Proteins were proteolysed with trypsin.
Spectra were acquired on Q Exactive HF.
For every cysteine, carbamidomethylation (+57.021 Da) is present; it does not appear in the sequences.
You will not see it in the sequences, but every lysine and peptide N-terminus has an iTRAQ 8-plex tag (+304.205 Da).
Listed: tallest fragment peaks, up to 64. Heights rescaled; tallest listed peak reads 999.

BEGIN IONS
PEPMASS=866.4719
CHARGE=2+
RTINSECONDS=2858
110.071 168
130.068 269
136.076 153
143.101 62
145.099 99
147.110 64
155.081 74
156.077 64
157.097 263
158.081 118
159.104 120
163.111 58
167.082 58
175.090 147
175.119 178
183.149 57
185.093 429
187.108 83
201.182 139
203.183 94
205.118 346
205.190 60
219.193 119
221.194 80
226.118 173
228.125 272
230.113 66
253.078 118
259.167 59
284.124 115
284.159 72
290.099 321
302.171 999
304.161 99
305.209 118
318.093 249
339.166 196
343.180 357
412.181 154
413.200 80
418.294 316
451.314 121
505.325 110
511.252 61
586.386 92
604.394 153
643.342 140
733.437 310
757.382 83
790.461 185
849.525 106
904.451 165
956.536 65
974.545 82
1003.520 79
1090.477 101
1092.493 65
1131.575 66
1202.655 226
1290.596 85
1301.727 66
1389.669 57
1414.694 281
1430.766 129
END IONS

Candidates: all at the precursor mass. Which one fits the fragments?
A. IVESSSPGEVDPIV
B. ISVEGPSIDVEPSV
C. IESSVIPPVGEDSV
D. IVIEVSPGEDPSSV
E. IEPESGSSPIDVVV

B
b and y ions matched: 2 for A, 11 for B, 2 for C, 2 for D and 1 for E.

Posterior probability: 99%
Explained peaks: 187.108 = y2-H2O, 205.118 = y2, 284.124 = internal EGP, 284.159 = y3-H2O, 302.171 = y3, 413.200 = y4-H2O, 418.294 = b1, 505.325 = b2, 586.386 = b3-H2O, 604.394 = b3, 733.437 = b4, 790.461 = b5, 956.536 = b7-H2O, 974.545 = b7, 1202.655 = b9, 1301.727 = b10, 1430.766 = b11